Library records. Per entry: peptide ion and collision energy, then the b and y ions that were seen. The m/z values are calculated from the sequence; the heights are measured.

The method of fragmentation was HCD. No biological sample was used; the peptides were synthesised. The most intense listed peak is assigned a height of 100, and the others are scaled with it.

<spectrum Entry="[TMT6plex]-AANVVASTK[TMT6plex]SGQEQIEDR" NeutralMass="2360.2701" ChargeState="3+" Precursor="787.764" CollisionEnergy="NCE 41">
<MZ>175.119 290.146 301.207 372.244 419.188 486.287 532.273 585.356 650.903 660.331 684.424 694.419 709.875 722.930 755.461 760.399 786.959 789.374 803.915 839.434 842.493 851.480 888.968 915.510 917.432 938.502 943.541 972.052 974.454 995.524 1031.042 1036.573 1061.486 1094.087 1519.791 1606.823 1677.860</MZ>
<ab>100 47 47 31 11 86 8 66 11 19 34 5 5 4 16 5 9 6 6 9 8 11 7 10 4 3 2 2 11 2 4 3 13 7 2 2 2</ab>
<annotation>"y1" "y2" "b1" "b2" "y3" "b3" "y4" "b4" "b9(2+)" "y5" "b5" "b10(2+)" "y10(2+)" "b11(2+)" "b6" "y11(2+)" "b12(2+)" "y6" "y12(2+)" "y13(2+)" "b7" "b13(2+)" "y14(2+)" "b14(2+)" "y7" "y15(2+)" "b8" "b15(2+)" "y8" "y16(2+)" "y17(2+)" "b16(2+)" "y9" "b17(2+)" "y11" "y12" "y13"</annotation>
</spectrum>

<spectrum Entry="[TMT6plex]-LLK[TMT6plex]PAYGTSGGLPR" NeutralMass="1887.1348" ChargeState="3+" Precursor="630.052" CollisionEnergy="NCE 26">
<MZ>175.119 272.172 343.254 407.302 456.338 491.347 499.299 538.280 572.878 586.331 601.389 651.913 687.378 695.429 716.909 723.940 744.400 752.450 773.451 808.992 813.596 907.463 978.500 1075.553</MZ>
<ab>10 8 20 100 14 27 3 5 23 5 7 8 6 4 17 4 20 40 28 46 5 13 4 52</ab>
<annotation>"y1" "y2" "b1" "b3(2+)" "b2" "b5(2+)" "y5" "y11(2+)" "b6(2+)" "y6" "b7(2+)" "b8(2+)" "y7" "b9(2+)" "y12(2+)" "b10(2+)" "y8" "b11(2+)" "y13(2+)" "b12(2+)" "b3" "y9" "y10" "y11"</annotation>
</spectrum>

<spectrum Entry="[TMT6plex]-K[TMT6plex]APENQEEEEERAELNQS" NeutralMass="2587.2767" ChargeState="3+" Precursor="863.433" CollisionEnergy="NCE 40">
<MZ>106.050 234.108 294.218 329.736 442.784 499.805 563.835 587.428 628.356 658.465 692.877 757.399 817.416 821.920 884.561 886.441 946.459 998.604 1064.532 1075.501 1204.544 1333.587 1462.629</MZ>
<ab>8 11 48 70 100 79 72 79 64 46 37 51 29 41 22 14 39 18 15 17 24 23 20</ab>
<annotation>"y1" "y2" "b1(2+)" "b2(2+)" "b4(2+)" "b5(2+)" "b6(2+)" "b1" "b7(2+)" "b2" "b8(2+)" "b9(2+)" "y7" "b10(2+)" "b4" "b11(2+)" "y8" "b5" "b14(2+)" "y9" "y10" "y11" "y12"</annotation>
</spectrum>

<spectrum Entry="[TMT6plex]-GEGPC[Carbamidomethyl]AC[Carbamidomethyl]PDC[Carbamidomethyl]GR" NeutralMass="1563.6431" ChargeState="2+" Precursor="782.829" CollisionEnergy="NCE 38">
<MZ>175.119 232.140 287.192 392.171 416.234 473.256 507.198 570.308 604.251 730.339 764.281 801.376 835.319 961.407 995.349 1092.402 1149.423 1173.487 1278.466 1333.517 1390.539</MZ>
<ab>11 5 10 100 29 13 1 1 14 12 6 17 4 24 2 6 17 22 2 1 3</ab>
<annotation>"y1" "y2" "b1" "y3" "b2" "b3" "y4" "b4" "y5" "b5" "y6" "b6" "y7" "b7" "y8" "y9" "y10" "b9" "y11" "b10" "b11"</annotation>
</spectrum>